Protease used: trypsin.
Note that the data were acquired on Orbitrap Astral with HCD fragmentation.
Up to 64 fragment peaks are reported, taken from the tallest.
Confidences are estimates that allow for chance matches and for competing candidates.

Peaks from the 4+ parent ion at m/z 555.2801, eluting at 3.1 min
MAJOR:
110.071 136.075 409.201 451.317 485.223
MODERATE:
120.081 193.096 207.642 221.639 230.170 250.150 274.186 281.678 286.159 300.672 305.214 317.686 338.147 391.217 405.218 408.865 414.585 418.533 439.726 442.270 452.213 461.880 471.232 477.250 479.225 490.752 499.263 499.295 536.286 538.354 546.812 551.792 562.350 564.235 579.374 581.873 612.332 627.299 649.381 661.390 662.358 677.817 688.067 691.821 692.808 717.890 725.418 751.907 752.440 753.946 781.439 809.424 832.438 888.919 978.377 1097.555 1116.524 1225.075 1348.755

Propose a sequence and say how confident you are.
(tmtpro)-HGYFC(cam)FHEAADQK(tmtpro)
How sure: 0.99
Lower-ranked matches: n/a

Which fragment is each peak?
immonium H at 110.071; immonium F at 120.081; immonium Y at 136.075; b1(2+) at 221.639; b2(2+) at 250.150; y2-NH3(2+) at 281.678; whole tag at 305.214; int. HEA at 338.147; b4(2+) at 405.218; b7(3+) at 418.533; b1 at 442.270; y1 at 451.317; b5(2+) at 485.223; b2 at 499.295; y7(2+) at 551.792; y2-NH3 at 562.350; y2 at 579.374; b7(2+) at 627.299; b3 at 662.358; b8(2+) at 691.821; b4 at 809.424; y12(2+) at 888.919; b6 at 1116.524

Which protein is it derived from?
Protein Niban 1 (NIBAN1, Q9BZQ8), residues 173 to 185.